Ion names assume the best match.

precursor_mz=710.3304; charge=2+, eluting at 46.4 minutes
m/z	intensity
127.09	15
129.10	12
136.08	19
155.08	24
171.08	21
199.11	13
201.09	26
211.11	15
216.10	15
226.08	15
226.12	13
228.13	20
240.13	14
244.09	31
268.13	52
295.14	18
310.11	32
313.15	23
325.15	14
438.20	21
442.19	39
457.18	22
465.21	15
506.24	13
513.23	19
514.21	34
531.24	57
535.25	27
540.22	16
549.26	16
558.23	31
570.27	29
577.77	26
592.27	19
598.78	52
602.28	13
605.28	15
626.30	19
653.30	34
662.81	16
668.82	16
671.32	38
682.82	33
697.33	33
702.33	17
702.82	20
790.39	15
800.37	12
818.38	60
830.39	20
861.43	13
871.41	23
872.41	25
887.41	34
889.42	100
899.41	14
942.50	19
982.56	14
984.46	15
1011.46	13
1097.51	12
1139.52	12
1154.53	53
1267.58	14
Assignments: y5 at 531.24, y6 +A at 602.28, b3 +DGH at 310.11, b4 +F at 457.18, b5 +T at 558.23, b6 +L at 671.32, b7 +F at 818.38, b8 +A at 889.42, y2-H2O at 201.09, y5-H2O at 513.23, y5-NH3 at 514.21, b5-H2O at 540.22, b6-H2O at 653.30, b7-H2O at 800.37, b8-H2O at 871.41, b10-H2O++ at 535.25, a7 at 790.39, a8 at 861.43, internal-PTN-H2O at 295.14, internal-PTN at 313.15, internal-PTNE at 442.19, b8-H2O isotope at 872.41
Leading candidate: DGHFTLFAPTNEA
Conf.: 99%
Competing matches: none in contention
Chemical formula: C64H90N16O21; Error: -0.3 ppm; Share of listed intensity explained: 44%; Bonds covered: 6 of 12; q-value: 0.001; Taxon: Homo sapiens; Precursor neutral mass: 1418.646 Da; Termini: one end was not made by the enzyme; Order not fixed by the main ion series: D1-H3, P9-A13

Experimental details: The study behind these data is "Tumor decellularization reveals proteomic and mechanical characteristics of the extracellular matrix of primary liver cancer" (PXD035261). Biological source: Homo sapiens. Digestion was done with trypsin. Fragmentation: HCD; instrument: Orbitrap Fusion Lumos.